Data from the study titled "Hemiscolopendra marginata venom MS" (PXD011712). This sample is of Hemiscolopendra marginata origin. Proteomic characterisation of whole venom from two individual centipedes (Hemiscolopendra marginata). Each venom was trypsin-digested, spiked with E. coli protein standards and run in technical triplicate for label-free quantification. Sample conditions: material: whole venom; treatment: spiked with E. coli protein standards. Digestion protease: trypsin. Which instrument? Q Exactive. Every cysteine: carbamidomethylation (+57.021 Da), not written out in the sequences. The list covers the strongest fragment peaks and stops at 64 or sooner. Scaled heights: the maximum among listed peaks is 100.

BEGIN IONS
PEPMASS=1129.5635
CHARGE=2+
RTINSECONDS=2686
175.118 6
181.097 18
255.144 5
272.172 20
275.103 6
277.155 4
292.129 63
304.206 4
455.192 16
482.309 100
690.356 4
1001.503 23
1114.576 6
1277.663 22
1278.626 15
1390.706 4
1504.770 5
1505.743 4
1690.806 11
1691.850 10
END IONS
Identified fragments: [(175.12, "y1 +R"), (272.17, "y2 +P"), (482.31, "y4 +PI"), (1001.50, "y9"), (1114.58, "y10 +I"), (1277.66, "y11 +Y"), (1504.77, "y13 +NI"), (292.13, "b2 +YQ"), (455.19, "b3 +Y"), (255.14, "y2-NH3"), (275.10, "b2-NH3"), (277.16, "internal YL")]
Hits:
* YQYLGENIYIGSYPDPIPR [almost certain]
Mods: none
Monoisotopic mass: 2257.1055 Da
Precursor error: +3.1 ppm
Explained intensity: 80%
Backbone bonds with an ion: 9 of 18
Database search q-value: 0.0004